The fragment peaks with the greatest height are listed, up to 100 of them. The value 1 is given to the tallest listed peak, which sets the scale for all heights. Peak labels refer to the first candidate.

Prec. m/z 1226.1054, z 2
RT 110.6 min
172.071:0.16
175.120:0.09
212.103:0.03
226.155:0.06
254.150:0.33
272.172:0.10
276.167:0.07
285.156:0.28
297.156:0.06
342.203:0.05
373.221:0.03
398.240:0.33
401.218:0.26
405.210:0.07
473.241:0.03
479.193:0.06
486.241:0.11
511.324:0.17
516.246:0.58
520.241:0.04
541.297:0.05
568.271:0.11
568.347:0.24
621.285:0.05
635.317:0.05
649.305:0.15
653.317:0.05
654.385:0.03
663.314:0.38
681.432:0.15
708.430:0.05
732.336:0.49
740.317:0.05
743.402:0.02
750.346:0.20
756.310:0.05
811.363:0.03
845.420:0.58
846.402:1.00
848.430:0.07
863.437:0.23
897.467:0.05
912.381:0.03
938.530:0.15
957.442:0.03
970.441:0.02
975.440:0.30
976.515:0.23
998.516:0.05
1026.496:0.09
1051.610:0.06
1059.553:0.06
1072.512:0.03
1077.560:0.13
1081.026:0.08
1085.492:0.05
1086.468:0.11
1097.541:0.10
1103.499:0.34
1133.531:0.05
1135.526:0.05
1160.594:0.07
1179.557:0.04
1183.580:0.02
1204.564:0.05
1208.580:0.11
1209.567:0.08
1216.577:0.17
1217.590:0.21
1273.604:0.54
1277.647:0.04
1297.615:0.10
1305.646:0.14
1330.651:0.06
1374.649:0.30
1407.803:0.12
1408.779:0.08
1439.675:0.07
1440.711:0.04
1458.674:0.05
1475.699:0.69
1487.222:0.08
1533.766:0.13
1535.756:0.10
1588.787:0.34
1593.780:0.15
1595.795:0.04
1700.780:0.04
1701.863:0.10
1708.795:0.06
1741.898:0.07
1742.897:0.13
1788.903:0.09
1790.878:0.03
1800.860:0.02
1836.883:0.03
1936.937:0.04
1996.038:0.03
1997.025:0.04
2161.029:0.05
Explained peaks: 175.120: y1; 226.155: a2; 254.150: b2; 276.167: y2; 373.221: a3; 401.218: b3; 405.210: y3; 516.246: b4; 520.241: y4; 621.285: y5; 635.317: a5; 663.314: b5; 732.336: b6-H2O; 750.346: b6; 845.420: b7-H2O; 846.402: y7; 863.437: b7; 975.440: y8; 976.515: b8; 1059.553: b9-H2O; 1077.560: b9; 1085.492: y9-H2O; 1086.468: y9-NH3; 1103.499: y9; 1160.594: b10-H2O; 1216.577: y10; 1217.590: precursor-NH3^2+; 1273.604: y11; 1374.649: y12; 1458.674: y13-NH3; 1475.699: y13; 1588.787: y14; 1701.863: y15; 1788.903: y16
Putative peptide: (carb)-PLFDFSLITTGIQEPQTDETR (99%)
Calculated monoisotopic mass: 2450.1965 Da
Error: -0.1 ppm
Share of listed intensity explained: 62%
Backbone bonds with an ion: 18 of 20
Protein match: Zinc finger protein 106 (ZNF106, Q9H2Y7)
Neutral mass: 2450.196 Da

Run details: Source organism: Homo sapiens. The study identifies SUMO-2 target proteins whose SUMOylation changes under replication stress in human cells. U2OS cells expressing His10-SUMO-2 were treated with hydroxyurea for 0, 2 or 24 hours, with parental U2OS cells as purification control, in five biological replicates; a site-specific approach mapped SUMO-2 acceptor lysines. Sample details: strain: U2OS; treatment: untreated; time: 0 h; extract: His10-SUMO-2 conjugate purification (denaturing). Proteolysis: trypsin. Note that fragmentation was by HCD.